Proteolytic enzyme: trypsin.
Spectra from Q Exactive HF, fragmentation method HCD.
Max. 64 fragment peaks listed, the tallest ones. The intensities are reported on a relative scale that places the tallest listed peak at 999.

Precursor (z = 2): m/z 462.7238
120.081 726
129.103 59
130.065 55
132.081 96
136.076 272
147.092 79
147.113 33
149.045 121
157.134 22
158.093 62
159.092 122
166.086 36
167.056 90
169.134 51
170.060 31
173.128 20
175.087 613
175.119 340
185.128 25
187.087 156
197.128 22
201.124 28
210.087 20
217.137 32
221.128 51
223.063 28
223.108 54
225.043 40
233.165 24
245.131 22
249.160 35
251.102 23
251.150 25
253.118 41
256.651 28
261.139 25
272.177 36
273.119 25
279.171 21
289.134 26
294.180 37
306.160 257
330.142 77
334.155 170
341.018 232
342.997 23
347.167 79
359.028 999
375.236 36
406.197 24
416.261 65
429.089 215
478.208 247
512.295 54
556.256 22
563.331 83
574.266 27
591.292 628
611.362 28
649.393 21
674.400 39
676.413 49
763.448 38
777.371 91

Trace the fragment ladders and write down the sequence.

The 2+ precursor ion, m/z 462.7238, has neutral mass 923.433 Da.

y ladder (C-terminus first), start = water + proton (19.018):
y1 175.119: +156.101 = R
y3 347.167: +172.048 = a mass that would fit D + G
y4 478.208: +131.041 = M
y5 591.292: +113.084 = L/I
y6 777.371: +186.079 = W
What remains between the final y ion and the whole peptide (MH+)? 147.07 = F

Putting the steps together: FWLM<gap 172.048>R. This is not a full sequence. I and L are not distinguished.

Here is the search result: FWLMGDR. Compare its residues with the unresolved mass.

172.048: GD, 172.048 by calculation
Peptide mass: 923.432 Da (calculated).

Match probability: 99%
Peak annotations:
ion	m/z
y1	175.12
y3	347.17
y4	478.21
y5	591.29
y6	777.37
b2	334.16
y1-NH3	158.09
y2-NH3	273.12
y3-NH3	330.14
y5-NH3	574.27
a2	306.16
immonium F	120.08
immonium W	159.09